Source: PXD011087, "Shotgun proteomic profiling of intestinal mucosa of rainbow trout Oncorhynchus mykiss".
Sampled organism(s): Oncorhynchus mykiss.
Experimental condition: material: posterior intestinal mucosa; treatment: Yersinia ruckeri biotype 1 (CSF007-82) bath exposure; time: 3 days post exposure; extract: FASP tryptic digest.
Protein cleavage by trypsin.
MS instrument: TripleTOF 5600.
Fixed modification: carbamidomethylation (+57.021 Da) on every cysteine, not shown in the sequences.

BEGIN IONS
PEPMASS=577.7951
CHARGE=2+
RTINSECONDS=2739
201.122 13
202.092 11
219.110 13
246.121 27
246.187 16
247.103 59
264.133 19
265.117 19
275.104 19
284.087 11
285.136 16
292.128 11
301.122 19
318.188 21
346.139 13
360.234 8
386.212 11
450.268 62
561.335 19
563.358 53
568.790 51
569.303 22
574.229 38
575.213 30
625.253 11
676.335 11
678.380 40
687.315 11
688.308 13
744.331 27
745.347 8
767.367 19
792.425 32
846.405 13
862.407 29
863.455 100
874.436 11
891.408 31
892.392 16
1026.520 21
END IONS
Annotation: a2 at 264.133, b2-NH3 at 275.104, b2 at 292.128, b3-NH3 at 346.139, y4 at 450.268, y5 at 563.358, precursor-H2O++ at 568.790, b5-H2O at 574.229, b5-NH3 at 575.213, y6 at 678.380, b6-H2O at 687.315, b7-H2O at 744.331, y7 at 792.425, y8 at 863.455, b8-H2O at 891.408, b8-NH3 at 892.392, y9 at 1026.520
Putative peptide: QYANDIGFVK (confidence 99%)
Calculated mass: 1153.5768 Da
Matched intensity: 59%
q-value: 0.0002
Order not fixed by the main ion series: G7-K10